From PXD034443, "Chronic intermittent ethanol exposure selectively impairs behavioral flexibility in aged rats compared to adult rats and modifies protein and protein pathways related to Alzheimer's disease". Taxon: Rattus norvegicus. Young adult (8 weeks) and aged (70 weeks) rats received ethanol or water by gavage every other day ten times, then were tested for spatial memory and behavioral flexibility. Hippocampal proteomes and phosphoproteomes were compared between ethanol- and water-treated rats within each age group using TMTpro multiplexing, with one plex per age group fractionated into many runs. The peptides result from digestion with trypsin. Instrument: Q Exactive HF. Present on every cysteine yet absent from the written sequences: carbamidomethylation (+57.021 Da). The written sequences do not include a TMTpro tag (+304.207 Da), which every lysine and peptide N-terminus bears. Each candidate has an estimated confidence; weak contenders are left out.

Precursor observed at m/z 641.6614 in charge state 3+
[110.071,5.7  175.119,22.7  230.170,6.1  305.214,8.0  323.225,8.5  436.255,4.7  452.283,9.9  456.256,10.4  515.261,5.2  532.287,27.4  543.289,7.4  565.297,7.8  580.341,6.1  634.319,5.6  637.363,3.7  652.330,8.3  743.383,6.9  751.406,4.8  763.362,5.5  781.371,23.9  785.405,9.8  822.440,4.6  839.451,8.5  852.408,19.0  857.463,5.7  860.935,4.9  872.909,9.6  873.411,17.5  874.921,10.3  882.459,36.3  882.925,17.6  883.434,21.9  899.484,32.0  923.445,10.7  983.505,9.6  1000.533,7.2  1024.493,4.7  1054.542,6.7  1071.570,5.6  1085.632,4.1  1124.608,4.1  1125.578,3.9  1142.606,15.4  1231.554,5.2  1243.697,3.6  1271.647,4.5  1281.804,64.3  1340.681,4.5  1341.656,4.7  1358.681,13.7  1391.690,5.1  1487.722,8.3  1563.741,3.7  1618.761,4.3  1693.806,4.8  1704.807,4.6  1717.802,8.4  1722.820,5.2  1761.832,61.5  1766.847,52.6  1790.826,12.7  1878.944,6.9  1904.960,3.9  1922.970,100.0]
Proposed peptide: MESEAATPGGRPPYR (99%)
Mods: only the fixed ones
Elemental formula: C76[13C]7H132N22[15N]2O26S
Mass error: -0.9 ppm
Share of listed intensity explained: 50%
Backbone bonds with an ion: 9 of 14
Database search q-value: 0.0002
Protein: Signal-induced proliferation-associated 1 like 3 (Sipa1l3, F1LYG2)
Location: 1057-1071
Protein's organism: Rattus norvegicus
Observed mass: 1921.962 Da
Residues whose order the peaks leave open: P8-R11, P12-Y14
Identified fragments: 175.119 is y1, 532.287 is y4, 899.484 is y8, 1000.533 is y9, 1071.570 is y10, 1142.606 is y11, 1271.647 is y12, 1358.681 is y13, 1487.722 is y14, 436.255 is b1, 565.297 is b2, 652.330 is b3, 781.371 is b4, 852.408 is b5, 923.445 is b6, 1024.493 is b7, 1391.690 is b11, 515.261 is y4-17, 785.405 is y7-17, 882.459 is y8-17, 983.505 is y9-17, 1054.542 is y10-17, 1125.578 is y11-17, 1340.681 is y13-18, 1341.656 is y13-17, 634.319 is b3-18, 763.362 is b4-18, 1922.970 is p, 305.214 is intact tag